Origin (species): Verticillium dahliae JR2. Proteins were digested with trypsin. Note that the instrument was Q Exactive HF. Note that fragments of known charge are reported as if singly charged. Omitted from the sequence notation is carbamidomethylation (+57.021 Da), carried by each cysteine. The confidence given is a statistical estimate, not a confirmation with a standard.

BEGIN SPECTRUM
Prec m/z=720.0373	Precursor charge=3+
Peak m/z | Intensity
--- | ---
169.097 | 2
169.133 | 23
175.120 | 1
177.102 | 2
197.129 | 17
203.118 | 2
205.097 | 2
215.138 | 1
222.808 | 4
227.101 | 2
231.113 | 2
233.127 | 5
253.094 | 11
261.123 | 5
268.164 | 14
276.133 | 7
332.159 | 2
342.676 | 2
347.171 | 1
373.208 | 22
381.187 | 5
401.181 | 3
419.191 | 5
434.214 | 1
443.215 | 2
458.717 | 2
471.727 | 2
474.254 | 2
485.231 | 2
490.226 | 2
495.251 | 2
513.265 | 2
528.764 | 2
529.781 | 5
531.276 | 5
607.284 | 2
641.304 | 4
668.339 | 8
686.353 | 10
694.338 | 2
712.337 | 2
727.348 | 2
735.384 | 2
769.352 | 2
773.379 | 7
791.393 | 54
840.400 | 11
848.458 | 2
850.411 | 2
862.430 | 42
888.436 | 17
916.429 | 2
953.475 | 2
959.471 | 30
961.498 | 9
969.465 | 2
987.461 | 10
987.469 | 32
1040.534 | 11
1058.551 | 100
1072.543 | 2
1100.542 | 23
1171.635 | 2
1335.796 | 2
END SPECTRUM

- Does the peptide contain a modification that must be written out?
  No modification to report.

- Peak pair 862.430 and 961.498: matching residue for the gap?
  Subtraction gives 99.068, which matches the residue mass of valine (V) (99.068).

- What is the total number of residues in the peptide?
  20 residues.

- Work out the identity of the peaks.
  373.21: y3
474.25: y4
531.28: y5
694.34: y6
791.39: y7
862.43: y8
961.50: y9
1058.55: y10
529.78: y10²⁺
1171.64: y11
253.09: b2
381.19: b3
641.30: b5
712.34: b6
916.43: b8
458.72: b8²⁺
987.47: b9
1100.54: b10
513.27: y5-H2O
773.38: y7-H2O
1040.53: y10-H2O
231.11: b4-NH3²⁺
969.47: b9-H2O
485.23: b9-H2O²⁺
888.44: a8
959.47: a9
169.10: internal AP
169.13: internal PV-CO
177.10: internal GF-CO
197.13: internal PV
205.10: internal GF
227.10: internal PE
233.13: internal PY-CO
261.12: internal PY
268.16: internal PVA
276.13: internal AGF
332.16: internal PYA
347.17: internal AGFA
419.19: internal PYGT
607.28: internal PYAGFA

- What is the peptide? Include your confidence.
  HDKPYAGFAIPVAPYGTPEK (0.99)

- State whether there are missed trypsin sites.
  None.

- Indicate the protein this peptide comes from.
  HpcH/HpaI aldolase/citrate lyase domain-containing protein (BJF96_g15, A0A2J8CHM9), residues 238 to 257.